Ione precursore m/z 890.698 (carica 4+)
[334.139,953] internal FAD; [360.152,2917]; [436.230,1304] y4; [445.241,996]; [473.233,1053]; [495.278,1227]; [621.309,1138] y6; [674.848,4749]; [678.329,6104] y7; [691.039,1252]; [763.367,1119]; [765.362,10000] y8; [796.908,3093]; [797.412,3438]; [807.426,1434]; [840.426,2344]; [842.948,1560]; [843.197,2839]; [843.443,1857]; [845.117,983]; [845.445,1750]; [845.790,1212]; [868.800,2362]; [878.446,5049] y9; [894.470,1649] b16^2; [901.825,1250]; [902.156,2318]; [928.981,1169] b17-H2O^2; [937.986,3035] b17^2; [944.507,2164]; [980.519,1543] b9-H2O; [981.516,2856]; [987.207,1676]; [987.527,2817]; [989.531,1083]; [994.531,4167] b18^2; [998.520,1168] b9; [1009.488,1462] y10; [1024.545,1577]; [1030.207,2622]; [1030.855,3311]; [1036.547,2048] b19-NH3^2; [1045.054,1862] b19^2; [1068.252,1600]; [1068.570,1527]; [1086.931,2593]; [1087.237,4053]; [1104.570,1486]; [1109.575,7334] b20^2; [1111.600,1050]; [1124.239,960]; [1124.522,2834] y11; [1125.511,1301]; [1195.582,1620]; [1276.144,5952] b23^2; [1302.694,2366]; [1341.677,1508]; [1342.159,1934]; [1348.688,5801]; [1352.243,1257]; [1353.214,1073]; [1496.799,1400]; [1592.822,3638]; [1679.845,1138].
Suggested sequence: NLIDRSALDQYRAGTLSITEFADMLSGNAGGFR
Confidence: good
Intensity explained: 38% | Bonds covered: 13 of 32 | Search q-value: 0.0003 | Protein's organism: Mus musculus | Neutral mass: 3558.763 Da | Order taken from the database: N1-D9, Q10-L16, F21-A22, N28-A29, G30-R33

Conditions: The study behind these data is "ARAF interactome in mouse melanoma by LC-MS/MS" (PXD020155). Source organism: Mus musculus. Sample details: strain: NRAS-mutated mouse melanoma cells; material: cultured melanoma cells; medium: HAM F-12 with 10% fetal bovine serum; extract: anti-ARAF immunoprecipitation, on-bead tryptic digest. Enzyme used for proteolysis: trypsin. Spectra from Q Exactive HF-X, fragmentation method HCD.